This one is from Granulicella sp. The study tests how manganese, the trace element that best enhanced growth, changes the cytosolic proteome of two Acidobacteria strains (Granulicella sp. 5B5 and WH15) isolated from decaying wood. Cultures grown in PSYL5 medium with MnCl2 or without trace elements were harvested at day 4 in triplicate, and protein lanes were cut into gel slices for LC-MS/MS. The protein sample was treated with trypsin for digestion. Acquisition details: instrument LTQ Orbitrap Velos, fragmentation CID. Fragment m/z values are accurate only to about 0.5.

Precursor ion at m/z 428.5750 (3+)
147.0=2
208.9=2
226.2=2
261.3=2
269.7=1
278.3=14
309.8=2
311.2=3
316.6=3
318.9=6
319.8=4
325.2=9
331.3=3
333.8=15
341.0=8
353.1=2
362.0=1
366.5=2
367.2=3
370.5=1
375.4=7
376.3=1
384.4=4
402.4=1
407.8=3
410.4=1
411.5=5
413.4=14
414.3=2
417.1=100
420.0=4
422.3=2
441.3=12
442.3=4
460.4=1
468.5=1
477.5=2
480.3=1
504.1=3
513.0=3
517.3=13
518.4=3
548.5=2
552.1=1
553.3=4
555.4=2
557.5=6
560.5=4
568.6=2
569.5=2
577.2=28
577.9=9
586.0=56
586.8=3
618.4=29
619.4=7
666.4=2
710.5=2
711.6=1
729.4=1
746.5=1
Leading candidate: IGRNPQTGEAIK (confidence 99%)
Modifications: none
Elemental formula: C54H94N18O18
Theoretical neutral mass: 1282.6993 Da
Precursor error: +3.0 ppm
Matched intensity: 42%
Neutral mass: 1282.703 Da
Stretches of unproven order: R3-N4, P5-Q6, G8-E9
Fragment annotation:
y3+	331.3
b6++	333.8
b7++	384.4
y8++	422.3
b4+	441.3
b10++	513.0
y5+	517.3
y5+ M+1	518.4
y10++	557.5
b11++	569.5
y11-H2O++ or y11-NH3++	577.2
y11++	586.0
y6+	618.4
y6+ M+1	619.4